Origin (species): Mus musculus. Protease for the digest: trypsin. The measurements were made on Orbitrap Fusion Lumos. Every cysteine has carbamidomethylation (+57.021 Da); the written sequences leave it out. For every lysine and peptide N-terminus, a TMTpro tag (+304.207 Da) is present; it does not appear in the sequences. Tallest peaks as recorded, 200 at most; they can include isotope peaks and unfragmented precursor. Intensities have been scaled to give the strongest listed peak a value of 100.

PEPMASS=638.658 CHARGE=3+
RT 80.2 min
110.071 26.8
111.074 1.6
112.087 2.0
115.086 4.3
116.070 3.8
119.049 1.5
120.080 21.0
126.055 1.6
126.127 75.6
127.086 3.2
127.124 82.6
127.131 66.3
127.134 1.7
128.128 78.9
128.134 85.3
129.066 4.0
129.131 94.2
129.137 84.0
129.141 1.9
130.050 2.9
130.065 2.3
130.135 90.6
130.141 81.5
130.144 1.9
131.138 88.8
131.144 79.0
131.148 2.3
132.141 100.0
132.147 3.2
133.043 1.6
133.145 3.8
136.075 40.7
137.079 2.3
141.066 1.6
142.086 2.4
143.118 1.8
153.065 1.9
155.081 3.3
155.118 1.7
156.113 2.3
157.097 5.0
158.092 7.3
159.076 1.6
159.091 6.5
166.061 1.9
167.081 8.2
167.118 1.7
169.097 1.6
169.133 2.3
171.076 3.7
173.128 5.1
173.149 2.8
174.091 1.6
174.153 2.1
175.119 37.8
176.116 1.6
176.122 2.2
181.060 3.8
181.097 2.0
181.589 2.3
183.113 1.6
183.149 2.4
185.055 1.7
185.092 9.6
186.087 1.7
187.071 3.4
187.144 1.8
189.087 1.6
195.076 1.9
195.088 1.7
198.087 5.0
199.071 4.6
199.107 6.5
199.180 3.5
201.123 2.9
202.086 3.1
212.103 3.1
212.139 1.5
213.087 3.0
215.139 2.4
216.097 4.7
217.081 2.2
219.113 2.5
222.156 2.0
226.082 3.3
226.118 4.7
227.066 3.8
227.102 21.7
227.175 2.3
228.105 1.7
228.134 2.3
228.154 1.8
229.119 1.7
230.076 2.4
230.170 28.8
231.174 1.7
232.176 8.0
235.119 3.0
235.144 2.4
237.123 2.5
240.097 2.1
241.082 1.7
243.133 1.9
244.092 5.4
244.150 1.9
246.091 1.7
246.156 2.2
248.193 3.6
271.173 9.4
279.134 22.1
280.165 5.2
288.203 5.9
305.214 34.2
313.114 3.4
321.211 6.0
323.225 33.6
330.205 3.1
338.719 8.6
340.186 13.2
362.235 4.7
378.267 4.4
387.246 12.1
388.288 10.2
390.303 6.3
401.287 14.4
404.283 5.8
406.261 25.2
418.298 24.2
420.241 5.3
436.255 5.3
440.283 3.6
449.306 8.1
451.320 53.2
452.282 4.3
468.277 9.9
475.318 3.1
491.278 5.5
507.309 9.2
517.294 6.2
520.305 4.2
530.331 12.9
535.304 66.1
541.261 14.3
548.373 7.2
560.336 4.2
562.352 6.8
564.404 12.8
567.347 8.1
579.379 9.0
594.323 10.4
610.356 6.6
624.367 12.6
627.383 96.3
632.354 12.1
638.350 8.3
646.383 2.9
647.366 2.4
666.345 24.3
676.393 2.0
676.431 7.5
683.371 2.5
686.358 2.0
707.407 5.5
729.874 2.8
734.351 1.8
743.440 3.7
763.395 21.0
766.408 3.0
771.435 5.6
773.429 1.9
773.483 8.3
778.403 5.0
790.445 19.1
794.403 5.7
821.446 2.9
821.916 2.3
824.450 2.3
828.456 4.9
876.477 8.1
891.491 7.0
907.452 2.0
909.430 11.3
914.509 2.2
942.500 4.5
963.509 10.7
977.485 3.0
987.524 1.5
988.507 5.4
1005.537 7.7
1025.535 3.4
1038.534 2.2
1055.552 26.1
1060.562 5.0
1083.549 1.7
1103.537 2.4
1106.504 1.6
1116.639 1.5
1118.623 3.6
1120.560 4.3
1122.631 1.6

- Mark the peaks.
  y1 +R	175.119
y2 +L	288.203
y3 +I	401.287
y4 +E	530.331
y5 +P	627.383
y6 +Y	790.445
y7 +T	891.491
y8 +N	1005.537
y9 +D	1120.560
b1 +T	406.261
b2 +E	535.304
b3 +M	666.345
b4 +Q	794.403
b5 +D	909.430
y1-NH3	158.092
y2-NH3	271.173
y5-NH3	610.356
y8-H2O	987.524
y8-NH3	988.507
y9-NH3	1103.537
b2-H2O	517.294
b7-H2O	1106.504
a1	378.267
a2	507.309
a4	766.408
int(PEI)	340.186
imm(R-NH3)	112.087
imm(Y)	136.075
tag ion	305.214
reporter	126.127
reporter	127.124
reporter	127.131
reporter	127.134
reporter	128.128
reporter	128.134
reporter	129.131
reporter	129.137
reporter	129.141
reporter	130.135
reporter	130.141
reporter	130.144
reporter	131.138
reporter	131.144
reporter	131.148
reporter	132.141
reporter	132.147
reporter	133.145
imm(Y) iso1	137.079
y1 iso1	176.122

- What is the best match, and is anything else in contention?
  TEMQDNTYPEILR [very strong]

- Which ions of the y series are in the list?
  y1, y2, y3, y4, y5, y6, y7, y8 and y9.

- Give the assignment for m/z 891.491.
  m/z 891.491 is due to y7, that is, the last 7 residues (TYPEILR), charge 1+.

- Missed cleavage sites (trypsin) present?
  None were missed.

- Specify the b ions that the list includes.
  b1, b2, b3, b4 and b5.